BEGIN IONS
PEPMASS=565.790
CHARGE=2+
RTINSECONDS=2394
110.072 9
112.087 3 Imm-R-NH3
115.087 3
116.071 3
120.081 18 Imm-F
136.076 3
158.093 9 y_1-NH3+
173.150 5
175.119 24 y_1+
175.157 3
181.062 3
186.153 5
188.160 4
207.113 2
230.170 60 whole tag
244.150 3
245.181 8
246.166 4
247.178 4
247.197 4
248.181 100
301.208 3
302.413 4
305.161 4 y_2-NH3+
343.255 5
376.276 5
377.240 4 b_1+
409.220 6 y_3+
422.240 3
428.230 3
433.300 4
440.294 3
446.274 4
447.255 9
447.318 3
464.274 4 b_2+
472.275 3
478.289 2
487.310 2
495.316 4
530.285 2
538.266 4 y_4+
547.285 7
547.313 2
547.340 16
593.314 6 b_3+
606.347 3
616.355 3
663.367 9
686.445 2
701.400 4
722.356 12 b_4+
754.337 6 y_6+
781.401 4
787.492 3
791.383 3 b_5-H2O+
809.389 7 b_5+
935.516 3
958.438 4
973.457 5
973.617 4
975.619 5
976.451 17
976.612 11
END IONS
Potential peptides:
* (tmt)-FSEESFR (prob. 99%)
Modified residues: a TMT 6/10/11-plex tag on the N-terminus | Elemental formula: C48[13C]4H76N11[15N]O16 | Intensity explained: 35% | Bonds covered: 6 of 6 | Observed mass: 1129.565 Da | Residues whose order the peaks leave open: none

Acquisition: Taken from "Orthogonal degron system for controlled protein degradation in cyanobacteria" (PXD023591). The material is from Synechococcus elongatus PCC 7942 = FACHB-805. Conditions of this sample: strain: PCC 7942; method: TMT labelling, nanoLC-MS/MS Q Exactive HF-X, HCD DDA; mixed conditions: uninduced, 2 h induced, 4 h induced degron system (3 replicates each). Proteolysis was carried out with trypsin.